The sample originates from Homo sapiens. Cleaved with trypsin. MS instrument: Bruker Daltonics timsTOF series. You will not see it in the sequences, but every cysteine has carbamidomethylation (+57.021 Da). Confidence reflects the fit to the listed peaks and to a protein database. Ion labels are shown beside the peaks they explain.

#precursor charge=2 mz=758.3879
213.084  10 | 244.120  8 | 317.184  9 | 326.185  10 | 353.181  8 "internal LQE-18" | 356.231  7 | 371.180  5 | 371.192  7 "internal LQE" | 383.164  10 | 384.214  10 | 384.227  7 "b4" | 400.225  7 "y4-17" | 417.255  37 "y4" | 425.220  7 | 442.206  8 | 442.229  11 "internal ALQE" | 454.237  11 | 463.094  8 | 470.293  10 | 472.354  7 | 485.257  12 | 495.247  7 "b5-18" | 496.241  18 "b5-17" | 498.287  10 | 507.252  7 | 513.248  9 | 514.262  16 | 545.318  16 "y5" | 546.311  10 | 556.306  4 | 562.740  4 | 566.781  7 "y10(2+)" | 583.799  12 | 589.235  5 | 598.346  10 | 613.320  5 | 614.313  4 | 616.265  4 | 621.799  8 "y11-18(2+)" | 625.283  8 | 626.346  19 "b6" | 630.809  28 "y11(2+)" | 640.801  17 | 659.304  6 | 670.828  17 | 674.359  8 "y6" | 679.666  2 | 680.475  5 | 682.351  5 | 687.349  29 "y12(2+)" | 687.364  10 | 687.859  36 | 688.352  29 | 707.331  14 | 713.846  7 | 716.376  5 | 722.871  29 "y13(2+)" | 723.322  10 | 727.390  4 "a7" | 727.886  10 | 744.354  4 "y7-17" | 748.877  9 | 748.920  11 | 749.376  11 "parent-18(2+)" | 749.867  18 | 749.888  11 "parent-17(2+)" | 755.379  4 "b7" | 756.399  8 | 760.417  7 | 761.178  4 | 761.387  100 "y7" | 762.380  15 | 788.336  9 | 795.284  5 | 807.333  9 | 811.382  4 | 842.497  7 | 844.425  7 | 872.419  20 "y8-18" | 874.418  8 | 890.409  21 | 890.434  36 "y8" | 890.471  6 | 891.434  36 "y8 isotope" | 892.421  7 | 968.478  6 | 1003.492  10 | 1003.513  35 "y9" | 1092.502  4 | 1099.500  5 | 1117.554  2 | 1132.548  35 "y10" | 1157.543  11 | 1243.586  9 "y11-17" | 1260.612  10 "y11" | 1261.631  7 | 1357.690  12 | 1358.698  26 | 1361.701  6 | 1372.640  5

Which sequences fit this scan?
{"AALQELESEQGKGR": 0.99}

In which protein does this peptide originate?
Pericentrin (PCNT, O95613), residues 2650 to 2663.

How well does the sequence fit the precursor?
The mass error is -5.0 ppm, as the calculated m/z is 758.3917.